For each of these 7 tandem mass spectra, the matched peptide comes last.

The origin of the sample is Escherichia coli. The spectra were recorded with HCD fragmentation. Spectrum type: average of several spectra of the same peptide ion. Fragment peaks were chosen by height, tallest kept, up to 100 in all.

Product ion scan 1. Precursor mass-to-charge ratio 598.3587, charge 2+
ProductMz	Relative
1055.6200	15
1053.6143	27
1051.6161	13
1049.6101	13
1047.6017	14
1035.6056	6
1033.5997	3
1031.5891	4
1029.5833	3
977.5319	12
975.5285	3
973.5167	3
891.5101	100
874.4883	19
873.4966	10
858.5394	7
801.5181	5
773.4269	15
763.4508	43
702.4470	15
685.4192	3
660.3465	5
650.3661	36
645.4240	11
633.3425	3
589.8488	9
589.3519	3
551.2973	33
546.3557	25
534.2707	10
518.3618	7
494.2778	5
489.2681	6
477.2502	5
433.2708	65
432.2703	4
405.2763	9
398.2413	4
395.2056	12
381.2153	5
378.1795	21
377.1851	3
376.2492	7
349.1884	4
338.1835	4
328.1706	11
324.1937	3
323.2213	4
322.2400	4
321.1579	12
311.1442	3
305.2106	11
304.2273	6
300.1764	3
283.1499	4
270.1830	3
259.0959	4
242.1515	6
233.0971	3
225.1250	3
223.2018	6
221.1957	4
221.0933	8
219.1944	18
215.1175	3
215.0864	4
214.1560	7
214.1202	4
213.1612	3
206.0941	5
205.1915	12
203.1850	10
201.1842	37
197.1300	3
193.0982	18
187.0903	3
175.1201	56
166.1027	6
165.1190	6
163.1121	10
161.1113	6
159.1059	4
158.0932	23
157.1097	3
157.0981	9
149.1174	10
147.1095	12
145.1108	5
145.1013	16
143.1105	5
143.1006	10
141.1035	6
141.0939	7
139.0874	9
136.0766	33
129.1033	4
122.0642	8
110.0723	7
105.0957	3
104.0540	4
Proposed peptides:
1. [+304.2054]-QLVGVGYR (confident, 99%)
Fragment ions: internal VG-CO at 129.1033, imm(Y) at 136.0766, internal VG at 157.0981, y1-H2O at 157.1097, y1-NH3 at 158.0932, y1 at 175.1201, internal GY-CO at 193.0982, internal LV at 213.1612, internal GVG at 214.1202, internal GY at 221.0933, internal LVG at 270.1830, cleaved tag at 305.2106, y2-NH3 at 321.1579, y2 at 338.1835, internal GVGY at 377.1851, y3-NH3 at 378.1795, y3 at 395.2056, a1 at 405.2763, b1 at 433.2708, y4-NH3 at 477.2502, y4 at 494.2778, a2 at 518.3618, y5-NH3 at 534.2707, b2 at 546.3557, y5 at 551.2973, parent-H2O²⁺ at 589.3519, parent-NH3²⁺ at 589.8488, y6-NH3 at 633.3425, b3 at 645.4240, y6 at 650.3661, b4-NH3 at 685.4192, b4 at 702.4470, y7 at 763.4508, b5 at 801.5181, b6 at 858.5394

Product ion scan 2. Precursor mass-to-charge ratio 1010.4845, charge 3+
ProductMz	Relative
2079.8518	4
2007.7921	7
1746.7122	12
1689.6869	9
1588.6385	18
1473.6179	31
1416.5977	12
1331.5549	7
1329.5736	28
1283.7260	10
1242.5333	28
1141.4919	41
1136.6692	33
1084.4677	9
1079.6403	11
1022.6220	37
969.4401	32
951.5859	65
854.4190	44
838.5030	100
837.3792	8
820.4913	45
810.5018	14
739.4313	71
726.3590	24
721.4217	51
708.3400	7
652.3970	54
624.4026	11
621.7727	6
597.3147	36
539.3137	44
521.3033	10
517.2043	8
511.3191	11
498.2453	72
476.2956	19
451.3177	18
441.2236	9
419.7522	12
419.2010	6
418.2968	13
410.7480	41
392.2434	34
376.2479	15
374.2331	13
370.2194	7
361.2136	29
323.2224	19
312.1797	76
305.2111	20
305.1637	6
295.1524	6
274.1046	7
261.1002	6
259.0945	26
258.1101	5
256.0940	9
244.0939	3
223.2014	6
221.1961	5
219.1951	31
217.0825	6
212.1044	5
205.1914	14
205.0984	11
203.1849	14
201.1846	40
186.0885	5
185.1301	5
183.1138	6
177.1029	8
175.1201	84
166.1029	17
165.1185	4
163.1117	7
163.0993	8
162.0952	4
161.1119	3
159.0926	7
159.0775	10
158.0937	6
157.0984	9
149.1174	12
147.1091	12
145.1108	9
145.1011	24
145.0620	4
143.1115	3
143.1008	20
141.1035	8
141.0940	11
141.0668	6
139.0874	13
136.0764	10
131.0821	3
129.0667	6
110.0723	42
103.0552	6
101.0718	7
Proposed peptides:
1. [+304.2054]-SFISVIAGGFGTDGSSTGDDQEVGEHR (confident, 99%)
Fragment ions: imm(Q) at 101.0718, imm(H) at 110.0723, internal AG at 129.0667, internal GT-CO at 131.0821, internal GT-H2O at 141.0668, internal GS at 145.0620, internal VG at 157.0984, y1-NH3 at 158.0937, internal GT at 159.0775, y1 at 175.1201, internal GF-CO at 177.1029, internal IA at 185.1301, internal AGG at 186.0885, internal GF at 205.0984, y3-H2O²⁺ at 212.1044, internal TD at 217.0825, internal DQ at 244.0939, internal GTD-H2O at 256.0940, internal QE at 258.1101, internal GTD at 274.1046, y2-NH3 at 295.1524, cleaved tag at 305.2111, y2 at 312.1797, b1 at 392.2434, y7-NH3²⁺ at 419.2010, y3 at 441.2236, y4 at 498.2453, a2 at 511.3191, b2-H2O at 521.3033, b2 at 539.3137, y5 at 597.3147, y11²⁺ at 621.7727, a3 at 624.4026, b3 at 652.3970, y6-H2O at 708.3400, b4-H2O at 721.4217, y6 at 726.3590, b4 at 739.4313, a5 at 810.5018, b5-H2O at 820.4913, y7-NH3 at 837.3792, b5 at 838.5030, y7 at 854.4190, b6 at 951.5859, y8 at 969.4401, b7 at 1022.6220, b8 at 1079.6403, y9 at 1084.4677, b9 at 1136.6692, y10 at 1141.4919, y11 at 1242.5333, b10 at 1283.7260, y12 at 1329.5736, y13 at 1416.5977, y14 at 1473.6179, y15 at 1588.6385, y16 at 1689.6869, y17 at 1746.7122, y20 at 2007.7921

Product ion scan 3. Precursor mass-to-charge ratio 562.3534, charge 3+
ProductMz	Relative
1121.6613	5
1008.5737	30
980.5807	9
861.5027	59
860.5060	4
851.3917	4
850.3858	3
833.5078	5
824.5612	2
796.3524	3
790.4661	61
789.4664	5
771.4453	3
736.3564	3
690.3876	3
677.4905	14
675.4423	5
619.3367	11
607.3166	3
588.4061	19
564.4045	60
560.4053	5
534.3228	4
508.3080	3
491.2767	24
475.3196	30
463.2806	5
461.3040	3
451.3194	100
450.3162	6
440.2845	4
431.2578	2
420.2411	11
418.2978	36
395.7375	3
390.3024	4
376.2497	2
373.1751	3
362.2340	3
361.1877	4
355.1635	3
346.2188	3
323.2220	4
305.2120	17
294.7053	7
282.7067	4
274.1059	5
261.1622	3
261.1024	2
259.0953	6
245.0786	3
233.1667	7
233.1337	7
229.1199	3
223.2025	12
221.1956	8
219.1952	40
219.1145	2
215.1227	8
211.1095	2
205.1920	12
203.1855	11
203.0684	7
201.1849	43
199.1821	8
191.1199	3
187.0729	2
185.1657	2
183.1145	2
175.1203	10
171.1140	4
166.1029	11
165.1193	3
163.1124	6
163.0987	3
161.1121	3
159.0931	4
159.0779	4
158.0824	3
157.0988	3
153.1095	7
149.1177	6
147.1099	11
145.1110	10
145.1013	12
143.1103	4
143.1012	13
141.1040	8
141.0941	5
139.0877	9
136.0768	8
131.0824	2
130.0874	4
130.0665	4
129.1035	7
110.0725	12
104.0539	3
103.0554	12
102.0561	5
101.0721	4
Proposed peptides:
1. [+304.2054]-LGLSDAFLIK[+304.2054] (confident, 99%)
Fragment ions: internal DA-CO at 159.0779, internal GL at 171.1140, internal DA at 187.0729, internal AF-CO at 191.1199, internal SD at 203.0684, internal AF at 219.1145, internal FL-CO at 233.1667, internal FL at 261.1622, internal SDA at 274.1059, y2²⁺ at 282.7067, cleaved tag at 305.2120, internal GLSD at 373.1751, a1 at 390.3024, b1 at 418.2978, y1 at 451.3194, b2 at 475.3196, a3 at 560.4053, y2 at 564.4045, b3 at 588.4061, b4 at 675.4423, y3 at 677.4905, b5 at 790.4661, y4 at 824.5612, a6 at 833.5078, b6 at 861.5027, a7 at 980.5807, b7 at 1008.5737, b8 at 1121.6613

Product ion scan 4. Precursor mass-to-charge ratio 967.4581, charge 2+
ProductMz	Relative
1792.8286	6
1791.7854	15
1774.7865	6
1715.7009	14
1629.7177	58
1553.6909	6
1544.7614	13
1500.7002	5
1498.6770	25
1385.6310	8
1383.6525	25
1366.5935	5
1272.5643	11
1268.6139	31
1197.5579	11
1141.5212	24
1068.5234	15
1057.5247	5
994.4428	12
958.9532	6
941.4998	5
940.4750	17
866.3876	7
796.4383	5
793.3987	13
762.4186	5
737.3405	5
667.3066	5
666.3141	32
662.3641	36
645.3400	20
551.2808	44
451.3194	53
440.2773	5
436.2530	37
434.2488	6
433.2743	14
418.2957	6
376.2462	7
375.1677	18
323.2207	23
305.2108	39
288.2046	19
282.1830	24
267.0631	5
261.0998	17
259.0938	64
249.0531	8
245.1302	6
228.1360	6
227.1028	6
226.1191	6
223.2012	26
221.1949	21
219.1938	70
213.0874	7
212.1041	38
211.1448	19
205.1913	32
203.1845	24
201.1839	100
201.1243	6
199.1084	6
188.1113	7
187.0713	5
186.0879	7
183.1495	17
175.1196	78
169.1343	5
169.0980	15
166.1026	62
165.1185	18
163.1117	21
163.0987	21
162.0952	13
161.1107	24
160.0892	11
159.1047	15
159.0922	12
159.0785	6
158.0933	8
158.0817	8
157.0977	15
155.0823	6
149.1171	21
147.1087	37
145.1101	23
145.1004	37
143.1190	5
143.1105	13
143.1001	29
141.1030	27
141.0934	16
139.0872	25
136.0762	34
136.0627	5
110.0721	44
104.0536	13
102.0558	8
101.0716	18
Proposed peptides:
1. [+304.2054]-MDDAEQFMPNYLR (confident, 99%)
Fragment ions: imm(Q) at 101.0716, imm(E) at 102.0558, imm(M) at 104.0536, imm(Y) at 136.0762, y1-NH3 at 158.0933, y1 at 175.1196, y2 at 288.2046, cleaved tag at 305.2108, internal PNY at 375.1677, y3-NH3 at 434.2488, b1 at 436.2530, b2 at 551.2808, y5-NH3 at 645.3400, y5 at 662.3641, b3 at 666.3141, b3 M+1 at 667.3066, b4 at 737.3405, y6 at 793.3987, b5 at 866.3876, y7 at 940.4750, parent-NH3²⁺ at 958.9532, b6 at 994.4428, y8 at 1068.5234, b7 at 1141.5212, y9 at 1197.5579, y10 at 1268.6139, b8 at 1272.5643, y11-NH3 at 1366.5935, y11 at 1383.6525, y12 at 1498.6770, b11-NH3 at 1629.7177

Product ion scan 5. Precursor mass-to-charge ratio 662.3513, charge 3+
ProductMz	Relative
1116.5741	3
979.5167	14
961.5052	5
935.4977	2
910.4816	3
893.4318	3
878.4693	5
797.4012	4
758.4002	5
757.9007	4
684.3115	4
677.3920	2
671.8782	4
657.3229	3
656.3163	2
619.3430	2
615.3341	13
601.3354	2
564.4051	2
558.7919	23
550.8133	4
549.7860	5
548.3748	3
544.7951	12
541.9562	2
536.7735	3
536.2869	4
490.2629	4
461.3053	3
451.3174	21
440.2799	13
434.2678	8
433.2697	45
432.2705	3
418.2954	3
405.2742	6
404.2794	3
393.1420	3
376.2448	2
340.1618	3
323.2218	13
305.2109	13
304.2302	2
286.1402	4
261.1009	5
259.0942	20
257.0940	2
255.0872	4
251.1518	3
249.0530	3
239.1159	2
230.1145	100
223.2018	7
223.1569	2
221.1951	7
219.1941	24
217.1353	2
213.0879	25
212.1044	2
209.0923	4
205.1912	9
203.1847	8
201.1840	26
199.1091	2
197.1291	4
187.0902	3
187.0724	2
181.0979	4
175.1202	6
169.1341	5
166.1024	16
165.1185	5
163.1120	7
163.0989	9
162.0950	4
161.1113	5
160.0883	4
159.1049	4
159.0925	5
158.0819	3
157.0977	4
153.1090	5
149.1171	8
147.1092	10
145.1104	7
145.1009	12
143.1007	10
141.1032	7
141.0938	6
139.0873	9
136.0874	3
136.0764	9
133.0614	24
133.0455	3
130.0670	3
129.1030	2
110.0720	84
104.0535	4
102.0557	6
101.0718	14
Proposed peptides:
1. [+304.2054]-QPFSNTHLIN[+0.9840]GIQPN (confident, 99%)
Fragment ions: imm(Q) at 101.0718, imm(H) at 110.0720, y1 at 133.0614, y2-H2O at 212.1044, y2-NH3 at 213.0879, internal HL-CO at 223.1569, y2 at 230.1145, internal TH at 239.1159, internal HL at 251.1518, internal IN[+0.9840]G at 286.1402, cleaved tag at 305.2109, y3-H2O at 340.1618, a1 at 405.2742, b1 at 433.2697, b1 M+1 at 434.2678, b7-H2O²⁺ at 549.7860, b7²⁺ at 558.7919, b8²⁺ at 615.3341, b9²⁺ at 671.8782, b3 at 677.3920, internal PFSNTH at 684.3115, b11²⁺ at 757.9007, b11²⁺ M+1 at 758.4002, b5 at 878.4693, b6-H2O at 961.5052, b6 at 979.5167, b7 at 1116.5741

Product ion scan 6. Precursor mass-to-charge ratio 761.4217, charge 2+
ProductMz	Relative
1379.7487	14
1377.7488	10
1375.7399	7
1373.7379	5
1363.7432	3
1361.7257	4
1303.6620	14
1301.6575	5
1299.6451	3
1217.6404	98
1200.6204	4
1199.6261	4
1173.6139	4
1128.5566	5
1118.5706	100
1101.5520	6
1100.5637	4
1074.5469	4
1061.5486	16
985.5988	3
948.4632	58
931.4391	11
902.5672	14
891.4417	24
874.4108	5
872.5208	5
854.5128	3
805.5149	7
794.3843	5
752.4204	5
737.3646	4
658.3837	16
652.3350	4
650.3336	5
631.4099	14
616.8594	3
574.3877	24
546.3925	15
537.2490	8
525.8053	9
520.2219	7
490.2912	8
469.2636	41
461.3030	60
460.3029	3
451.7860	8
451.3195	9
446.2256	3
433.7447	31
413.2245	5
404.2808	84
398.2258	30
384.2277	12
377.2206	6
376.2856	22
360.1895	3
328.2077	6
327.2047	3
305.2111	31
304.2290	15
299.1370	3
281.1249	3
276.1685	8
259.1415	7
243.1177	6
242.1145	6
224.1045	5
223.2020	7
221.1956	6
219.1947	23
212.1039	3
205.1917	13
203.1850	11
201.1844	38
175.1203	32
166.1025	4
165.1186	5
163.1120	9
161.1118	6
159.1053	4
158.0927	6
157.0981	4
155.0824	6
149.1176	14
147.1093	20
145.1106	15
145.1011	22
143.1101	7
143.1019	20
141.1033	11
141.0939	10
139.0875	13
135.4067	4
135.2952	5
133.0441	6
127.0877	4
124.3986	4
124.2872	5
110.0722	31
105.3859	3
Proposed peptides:
1. [+304.2054]-VGIGPGSIC[+57.0215]TTR (confident, 99%)
Fragment ions: internal GP-CO at 127.0877, imm(C(cam)) at 133.0441, internal GP at 155.0824, y1-NH3 at 158.0927, y1 at 175.1203, internal GPG at 212.1039, internal PGS-H2O at 224.1045, internal PGS at 242.1145, y2-NH3 at 259.1415, y2 at 276.1685, internal GPGS at 299.1370, cleaved tag at 305.2111, y3-NH3 at 360.1895, a1 at 376.2856, y3 at 377.2206, b1 at 404.2808, y8²⁺ at 446.2256, b2 at 461.3030, y4-NH3 at 520.2219, y4 at 537.2490, a3 at 546.3925, b3 at 574.3877, b4 at 631.4099, y5 at 650.3336, y6 at 737.3646, parent-H2O²⁺ at 752.4204, y7 at 794.3843, b7-H2O at 854.5128, b7 at 872.5208, y8-NH3 at 874.4108, y8 at 891.4417, y9-NH3 at 931.4391, y9 at 948.4632, b8 at 985.5988, y10 at 1061.5486, y11-H2O at 1100.5637, y11-NH3 at 1101.5520, y11 at 1118.5706

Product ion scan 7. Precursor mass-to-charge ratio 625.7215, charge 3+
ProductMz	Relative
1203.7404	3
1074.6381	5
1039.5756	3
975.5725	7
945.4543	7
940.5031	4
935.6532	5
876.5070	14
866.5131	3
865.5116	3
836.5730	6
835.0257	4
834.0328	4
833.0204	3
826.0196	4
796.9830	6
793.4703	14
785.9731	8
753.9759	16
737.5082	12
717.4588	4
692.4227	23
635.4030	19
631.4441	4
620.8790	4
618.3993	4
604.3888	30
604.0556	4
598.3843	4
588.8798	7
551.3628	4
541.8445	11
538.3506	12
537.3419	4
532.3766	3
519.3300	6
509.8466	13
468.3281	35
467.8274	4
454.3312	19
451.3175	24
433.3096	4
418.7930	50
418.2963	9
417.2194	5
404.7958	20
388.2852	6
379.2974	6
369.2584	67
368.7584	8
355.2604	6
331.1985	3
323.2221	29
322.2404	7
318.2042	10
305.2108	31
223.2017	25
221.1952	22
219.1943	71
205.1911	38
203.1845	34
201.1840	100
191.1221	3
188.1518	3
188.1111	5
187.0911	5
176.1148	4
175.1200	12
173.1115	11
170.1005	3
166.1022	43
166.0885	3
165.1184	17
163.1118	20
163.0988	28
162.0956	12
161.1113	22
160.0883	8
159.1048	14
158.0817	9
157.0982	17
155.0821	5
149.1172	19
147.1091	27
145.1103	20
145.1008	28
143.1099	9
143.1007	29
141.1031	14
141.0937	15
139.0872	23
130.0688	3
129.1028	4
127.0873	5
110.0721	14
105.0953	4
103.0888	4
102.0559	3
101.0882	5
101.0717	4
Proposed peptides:
1. [+304.2054]-K[+304.2054]VVM[+15.9949]TGPSK[+304.2054] (confident, 99%)
Fragment ions: cleaved tag at 305.2108, y3²⁺ at 318.2042, b1²⁺ at 369.2584, b2²⁺ at 418.7930, y1-H2O at 433.3096, y1 at 451.3175, b3²⁺ at 468.3281, y2 at 538.3506, b4²⁺ at 541.8445, parent-CH4SO³⁺ at 604.3888, b6²⁺ at 620.8790, y3 at 635.4030, y4 at 692.4227, b1 at 737.5082, y5 at 793.4703, b2 at 836.5730, y6-CH4SO at 876.5070, b3 at 935.6532, y6 at 940.5031, y7-CH4SO at 975.5725, y7 at 1039.5756, y8-CH4SO at 1074.6381